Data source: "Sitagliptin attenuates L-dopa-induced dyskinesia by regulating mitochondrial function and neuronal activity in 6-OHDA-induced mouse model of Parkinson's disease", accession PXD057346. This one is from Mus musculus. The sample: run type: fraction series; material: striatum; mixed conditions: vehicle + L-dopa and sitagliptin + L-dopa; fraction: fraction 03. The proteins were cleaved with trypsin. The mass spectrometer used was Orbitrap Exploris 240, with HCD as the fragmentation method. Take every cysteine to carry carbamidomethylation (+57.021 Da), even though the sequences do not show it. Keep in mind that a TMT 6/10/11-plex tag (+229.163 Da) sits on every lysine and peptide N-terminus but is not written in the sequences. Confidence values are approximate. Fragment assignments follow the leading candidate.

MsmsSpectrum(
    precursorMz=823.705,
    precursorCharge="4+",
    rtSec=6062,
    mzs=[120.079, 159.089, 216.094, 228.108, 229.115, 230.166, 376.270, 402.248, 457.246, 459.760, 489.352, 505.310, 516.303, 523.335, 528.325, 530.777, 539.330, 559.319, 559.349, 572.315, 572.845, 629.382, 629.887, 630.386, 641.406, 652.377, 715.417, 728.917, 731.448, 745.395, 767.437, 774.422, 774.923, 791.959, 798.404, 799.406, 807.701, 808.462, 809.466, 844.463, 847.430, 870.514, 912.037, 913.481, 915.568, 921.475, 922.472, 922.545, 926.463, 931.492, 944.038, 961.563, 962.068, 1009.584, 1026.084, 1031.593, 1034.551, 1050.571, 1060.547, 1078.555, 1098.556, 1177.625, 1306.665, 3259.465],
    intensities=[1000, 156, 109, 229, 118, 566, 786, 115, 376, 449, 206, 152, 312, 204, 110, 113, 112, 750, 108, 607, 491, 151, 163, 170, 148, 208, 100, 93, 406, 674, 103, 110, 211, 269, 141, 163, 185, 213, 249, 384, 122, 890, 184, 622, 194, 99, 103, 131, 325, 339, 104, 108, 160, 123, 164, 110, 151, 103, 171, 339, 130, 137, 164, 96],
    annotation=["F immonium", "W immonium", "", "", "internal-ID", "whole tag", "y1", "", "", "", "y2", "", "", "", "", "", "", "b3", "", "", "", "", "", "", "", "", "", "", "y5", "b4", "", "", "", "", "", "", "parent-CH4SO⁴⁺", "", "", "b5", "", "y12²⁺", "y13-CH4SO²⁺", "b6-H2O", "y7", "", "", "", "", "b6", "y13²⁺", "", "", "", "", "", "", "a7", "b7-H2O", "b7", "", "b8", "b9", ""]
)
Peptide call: TIDWVSFVEVM[+15.9949]PQNQKAIGNALK
Probability: 99%
Elemental formula: C141[13C]12H246N33[15N]3O41S
Theoretical neutral mass: 3290.8306 Da
Intensity explained: 52%
Bond coverage: 13 of 22
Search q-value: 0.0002
Protein's organism: Mus musculus
Neutral mass: 3290.791 Da
Residues the ladder does not order: T1-D3, P12-K16, A17-I18, G19-A21